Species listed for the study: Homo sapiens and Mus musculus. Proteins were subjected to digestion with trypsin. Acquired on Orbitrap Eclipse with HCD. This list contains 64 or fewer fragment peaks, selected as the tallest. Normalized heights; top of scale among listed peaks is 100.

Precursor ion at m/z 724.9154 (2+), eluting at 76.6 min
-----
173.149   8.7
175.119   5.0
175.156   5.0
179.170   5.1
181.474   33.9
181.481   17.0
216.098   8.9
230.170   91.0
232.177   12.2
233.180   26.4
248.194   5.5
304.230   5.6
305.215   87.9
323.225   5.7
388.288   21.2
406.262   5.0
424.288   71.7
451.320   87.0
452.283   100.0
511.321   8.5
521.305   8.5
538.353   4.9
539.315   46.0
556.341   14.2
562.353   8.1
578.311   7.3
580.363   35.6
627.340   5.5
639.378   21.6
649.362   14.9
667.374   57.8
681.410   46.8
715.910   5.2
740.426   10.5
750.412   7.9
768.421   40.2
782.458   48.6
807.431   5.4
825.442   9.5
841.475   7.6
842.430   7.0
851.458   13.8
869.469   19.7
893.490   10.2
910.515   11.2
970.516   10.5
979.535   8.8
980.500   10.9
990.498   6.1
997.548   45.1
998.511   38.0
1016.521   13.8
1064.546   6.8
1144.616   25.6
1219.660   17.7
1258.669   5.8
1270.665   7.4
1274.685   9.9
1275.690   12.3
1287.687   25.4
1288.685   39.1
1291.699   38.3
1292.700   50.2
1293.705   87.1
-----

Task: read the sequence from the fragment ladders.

The precursor at m/z 724.9154 with charge 2+ has a neutral mass of 1447.816 Da.

We read the y series from the C-terminus, starting from water plus a proton (19.018):
y1 451.320: +432.302 = K(+304.21)
y2 580.363: +129.043 = E
y3 681.410: +101.047 = T
y4 782.458: +101.048 = T
y5 910.515: +128.057 = Q
y6 997.548: +87.033 = S
MH+ exceeds the last y ion by 451.28, corresponding to F with the terminal +304.21

b ladder (N-terminus first), start = proton (1.007):
b1 452.283: +451.276 = F with the terminal +304.21
b2 539.315: +87.032 = S
b3 667.374: +128.059 = Q
b4 768.421: +101.047 = T
b5 869.469: +101.048 = T
b6 998.511: +129.042 = E
Going from the last b ion to the whole peptide (MH+ minus water): 432.30 = K(+304.21)

The matched peptide reads (tmtpro)-FSQTTEK(tmtpro) and has a calculated mass of 1447.817 Da.

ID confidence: secure, 99%
Fragment ions: internal SQ (216.098); tag ion (305.215); a1 (424.288); y1 (451.320); b1 (452.283); a2 (511.321); b2-H2O (521.305); b2 (539.315); y2-H2O (562.353); y2 (580.363); a3 (639.378); b3-H2O (649.362); b3 (667.374); y3 (681.410); p-H2O 2+ (715.910); a4 (740.426); b4-H2O (750.412); b4 (768.421); y4 (782.458); a5 (841.475); b5-H2O (851.458); b5 (869.469); y5-NH3 (893.490); y5 (910.515); a6 (970.516); y6-H2O (979.535); b6-H2O (980.500); y6 (997.548); b6 (998.511)